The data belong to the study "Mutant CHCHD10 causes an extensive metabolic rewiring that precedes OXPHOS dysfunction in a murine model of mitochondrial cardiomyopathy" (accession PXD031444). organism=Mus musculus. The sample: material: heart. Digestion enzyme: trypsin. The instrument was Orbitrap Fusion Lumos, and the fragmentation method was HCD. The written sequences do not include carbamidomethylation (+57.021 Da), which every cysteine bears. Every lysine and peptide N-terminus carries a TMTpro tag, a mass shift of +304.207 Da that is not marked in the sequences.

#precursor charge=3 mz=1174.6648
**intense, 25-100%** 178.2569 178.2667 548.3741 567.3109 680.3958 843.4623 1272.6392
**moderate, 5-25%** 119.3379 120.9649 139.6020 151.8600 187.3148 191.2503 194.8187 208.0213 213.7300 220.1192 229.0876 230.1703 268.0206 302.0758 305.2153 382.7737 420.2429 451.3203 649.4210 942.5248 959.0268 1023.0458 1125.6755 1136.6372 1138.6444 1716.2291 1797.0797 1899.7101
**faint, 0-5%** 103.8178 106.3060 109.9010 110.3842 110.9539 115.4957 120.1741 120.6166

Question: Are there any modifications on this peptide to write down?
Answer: No, none to report.

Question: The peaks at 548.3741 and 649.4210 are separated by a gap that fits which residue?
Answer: The observed gap, 101.0469, agrees with the residue mass of threonine (T), 101.0477.

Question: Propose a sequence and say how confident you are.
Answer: DFIYVSQDPKDQLLLGPTYATPK (near certain)

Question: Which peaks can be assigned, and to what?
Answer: 451.3203 y1, 548.3741 y2, 649.4210 y3, 1138.6444 y8, 1125.6755 y15^2, 420.2429 b1, 567.3109 b2, 680.3958 b3, 843.4623 b4, 942.5248 b5, 1272.6392 b8, 959.0268 b11^2, 1023.0458 b12^2, 305.2153 intact tag

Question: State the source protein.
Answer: Trifunctional enzyme subunit beta, mitochondrial (Hadhb, Q99JY0), residues 340 to 362.